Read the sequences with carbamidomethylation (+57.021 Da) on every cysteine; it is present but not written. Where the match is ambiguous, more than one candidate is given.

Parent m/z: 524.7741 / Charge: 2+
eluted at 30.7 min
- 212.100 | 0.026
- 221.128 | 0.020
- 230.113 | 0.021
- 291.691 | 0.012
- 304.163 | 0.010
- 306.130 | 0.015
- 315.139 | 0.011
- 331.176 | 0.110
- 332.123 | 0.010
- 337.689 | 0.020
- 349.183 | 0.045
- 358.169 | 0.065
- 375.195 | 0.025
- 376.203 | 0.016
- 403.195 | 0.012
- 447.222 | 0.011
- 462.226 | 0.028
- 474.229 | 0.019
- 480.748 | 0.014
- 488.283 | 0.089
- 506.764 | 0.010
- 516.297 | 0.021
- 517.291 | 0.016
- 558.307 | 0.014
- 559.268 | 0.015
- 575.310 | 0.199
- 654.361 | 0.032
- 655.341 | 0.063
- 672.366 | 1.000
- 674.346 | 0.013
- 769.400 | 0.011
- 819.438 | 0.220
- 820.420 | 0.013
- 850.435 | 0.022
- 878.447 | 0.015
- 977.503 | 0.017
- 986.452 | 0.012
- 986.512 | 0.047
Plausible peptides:
- AGTFPSIAER | confident
Mass error: -1.2 ppm
Share of listed intensity explained: 79%
Bond coverage: 7 of 9
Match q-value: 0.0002
From protein: OAR protein (CCNA_00974, A0A0H3C6X0)
Location: 463-472
Taxon: Caulobacter vibrioides
Measured neutral mass: 1047.534 Da
Termini: one end was not made by the enzyme
Order not fixed by the main ion series: G2-T3, E9-R10
Assignments:
212.100: b3-H2O
230.113: b3
304.163: y2
358.169: y3-NH3
375.195: y3
403.195: internal GTFP
474.229: b5
480.748: y9-NH3^2+
488.283: y4
575.310: y5
654.361: y6-H2O
655.341: y6-NH3
672.366: y6
674.346: b7
819.438: y7
977.503: y9

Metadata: Organism(s): Caulobacter vibrioides NA1000. Recorded for this sample: strain: NA1000; material: whole cells. Digestion was done with trypsin. Data were collected on timsTOF Pro.